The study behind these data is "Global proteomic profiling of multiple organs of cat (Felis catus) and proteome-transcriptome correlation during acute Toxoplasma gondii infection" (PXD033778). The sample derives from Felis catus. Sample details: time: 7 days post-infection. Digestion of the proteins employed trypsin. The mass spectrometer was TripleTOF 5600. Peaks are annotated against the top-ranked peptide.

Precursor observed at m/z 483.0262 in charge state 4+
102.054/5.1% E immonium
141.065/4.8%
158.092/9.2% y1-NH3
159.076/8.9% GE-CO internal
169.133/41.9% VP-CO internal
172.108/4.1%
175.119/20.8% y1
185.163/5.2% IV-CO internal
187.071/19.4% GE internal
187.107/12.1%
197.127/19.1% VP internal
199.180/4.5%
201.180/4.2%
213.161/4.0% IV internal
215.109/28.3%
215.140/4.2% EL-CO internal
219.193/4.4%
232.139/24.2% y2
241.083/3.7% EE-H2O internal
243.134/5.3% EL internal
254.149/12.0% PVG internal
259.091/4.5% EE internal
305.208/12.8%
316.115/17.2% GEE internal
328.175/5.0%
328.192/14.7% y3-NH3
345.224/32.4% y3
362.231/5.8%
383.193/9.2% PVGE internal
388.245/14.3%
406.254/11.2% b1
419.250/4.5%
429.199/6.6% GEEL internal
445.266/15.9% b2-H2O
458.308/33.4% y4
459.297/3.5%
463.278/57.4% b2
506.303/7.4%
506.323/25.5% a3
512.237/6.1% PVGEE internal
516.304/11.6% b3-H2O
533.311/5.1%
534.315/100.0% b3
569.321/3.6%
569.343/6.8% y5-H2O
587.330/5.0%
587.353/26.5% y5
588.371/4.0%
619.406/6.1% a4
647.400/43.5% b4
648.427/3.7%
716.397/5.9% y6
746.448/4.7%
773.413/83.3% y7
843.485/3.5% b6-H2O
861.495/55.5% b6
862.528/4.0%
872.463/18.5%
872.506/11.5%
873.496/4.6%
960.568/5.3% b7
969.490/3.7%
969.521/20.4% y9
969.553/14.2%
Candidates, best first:
1) [iTRAQ8plex]-TGAIVDVPVGEELLGR (very strong)
Mods: an iTRAQ 8-plex tag on the N-terminus; Theoretical neutral mass: 1928.0885 Da; Error: -6.7 ppm; Explained intensity: 80%; Bond coverage: 13 of 15; Protein match: ATP synthase subunit alpha (ATP5F1A, A0ABI7YD11); Location: 134-149; Order not fixed by the main ion series: V5-D6, P8-V9